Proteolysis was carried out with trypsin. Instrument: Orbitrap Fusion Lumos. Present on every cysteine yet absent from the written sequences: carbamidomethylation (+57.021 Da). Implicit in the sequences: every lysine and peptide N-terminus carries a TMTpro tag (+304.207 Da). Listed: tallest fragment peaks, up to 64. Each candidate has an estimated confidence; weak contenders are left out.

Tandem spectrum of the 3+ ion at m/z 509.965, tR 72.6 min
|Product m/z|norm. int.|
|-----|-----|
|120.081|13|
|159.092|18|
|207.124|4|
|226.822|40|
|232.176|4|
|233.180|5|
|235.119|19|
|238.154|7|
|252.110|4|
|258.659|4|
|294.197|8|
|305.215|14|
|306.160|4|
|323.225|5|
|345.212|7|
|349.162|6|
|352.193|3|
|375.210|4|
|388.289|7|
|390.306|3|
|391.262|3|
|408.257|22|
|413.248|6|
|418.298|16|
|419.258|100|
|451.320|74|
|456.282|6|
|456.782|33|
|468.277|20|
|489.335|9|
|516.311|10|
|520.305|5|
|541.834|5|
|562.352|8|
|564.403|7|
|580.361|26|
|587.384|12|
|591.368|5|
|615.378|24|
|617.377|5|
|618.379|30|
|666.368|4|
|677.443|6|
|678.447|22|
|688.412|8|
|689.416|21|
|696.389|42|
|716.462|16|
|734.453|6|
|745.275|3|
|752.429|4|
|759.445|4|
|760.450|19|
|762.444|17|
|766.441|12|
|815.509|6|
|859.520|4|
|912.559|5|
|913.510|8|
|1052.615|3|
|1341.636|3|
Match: NPVFWEK 99%
PTMs: only the fixed ones | Chemical formula: C61[13C]14H112N12[15N]4O17 | Theoretical neutral mass: 1526.8742 Da | Bonds covered: 6 of 6 | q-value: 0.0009 | Measured neutral mass: 1526.873 Da
Identified fragments: 120.081 Imm-F; 159.092 Imm-W; 305.215 tag ion; 375.210 y3-NH3++; 391.262 a1; 419.258 b1; 451.320 y1; 516.311 b2; 562.352 y2-H2O; 580.361 y2; 587.384 a3; 615.378 b3; 734.453 a4; 762.444 b4; 766.441 y3; 913.510 y4
Probable second peptide in the scan: IAEAAVVGIPHNIK [z=4] - 489.335 b2; 564.403 y2; 618.379 b3; 678.447 y3; 689.416 b4; 760.450 b5; 815.509 y4; 859.520 b6; 912.559 y5